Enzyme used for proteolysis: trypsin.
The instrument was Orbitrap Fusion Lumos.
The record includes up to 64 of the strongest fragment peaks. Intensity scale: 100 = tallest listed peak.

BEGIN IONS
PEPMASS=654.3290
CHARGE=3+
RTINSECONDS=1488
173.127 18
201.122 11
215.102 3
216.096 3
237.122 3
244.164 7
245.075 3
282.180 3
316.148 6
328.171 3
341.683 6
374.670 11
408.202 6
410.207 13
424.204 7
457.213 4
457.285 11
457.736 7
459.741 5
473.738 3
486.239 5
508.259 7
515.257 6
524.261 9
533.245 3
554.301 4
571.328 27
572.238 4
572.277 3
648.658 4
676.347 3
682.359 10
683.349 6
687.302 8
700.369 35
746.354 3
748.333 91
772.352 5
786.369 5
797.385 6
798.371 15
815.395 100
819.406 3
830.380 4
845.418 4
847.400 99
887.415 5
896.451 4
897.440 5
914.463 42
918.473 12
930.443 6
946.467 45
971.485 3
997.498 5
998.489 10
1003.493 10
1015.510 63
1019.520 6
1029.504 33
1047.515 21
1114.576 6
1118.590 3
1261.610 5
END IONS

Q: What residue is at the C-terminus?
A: K = lysine.

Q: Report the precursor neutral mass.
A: Applying (m/z − 1.00728) × 3 yields 1959.965 Da.

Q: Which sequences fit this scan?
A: TNNRFDVVTVDENGRPK
Certainty: confident

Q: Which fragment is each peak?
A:
173.127,internal VT-CO
201.122,internal VT
215.102,internal DV
216.096,b2+
244.164,y2+
245.075,internal DE
316.148,internal TVD
328.171,internal NGR
341.683,y6-H2O++
374.670,b6++
408.202,y7++
424.204,b7++
457.213,internal ENGR
457.285,y4+
457.736,y8++
473.738,b8++
486.239,b4+
508.259,y9++
515.257,b9-H2O++
524.261,b9++
533.245,internal NRFD
554.301,y5-NH3+
571.328,y5+
648.658,precursor-NH3+++
682.359,y6-H2O+
683.349,y6-NH3+
700.369,y6+
748.333,b6+
772.352,b14-H2O++
797.385,y7-H2O+
798.371,y7-NH3+
815.395,y7+
819.406,a7+
830.380,b7-NH3+
847.400,b7+
896.451,y8-H2O+
897.440,y8-NH3+
914.463,y8+
918.473,a8+
946.467,b8+
997.498,y9-H2O+
998.489,y9-NH3+
1015.510,y9+
1019.520,a9+
1029.504,b9-H2O+
1047.515,b9+
1114.576,y10+
1261.610,b11+

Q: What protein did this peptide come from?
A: Alpha-2-macroglobulin domain protein (Fjoh_1529, A5FJR3), residues 915 to 931.

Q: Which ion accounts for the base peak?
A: The identity of the m/z 815.395 peak is y7+: the last 7 residues (DENGRPK), charge 1+.

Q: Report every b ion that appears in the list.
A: b2, b4, b6, b7, b8, b9 and b11.

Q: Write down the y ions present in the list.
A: y2, y4, y5, y6, y7, y8, y9 and y10.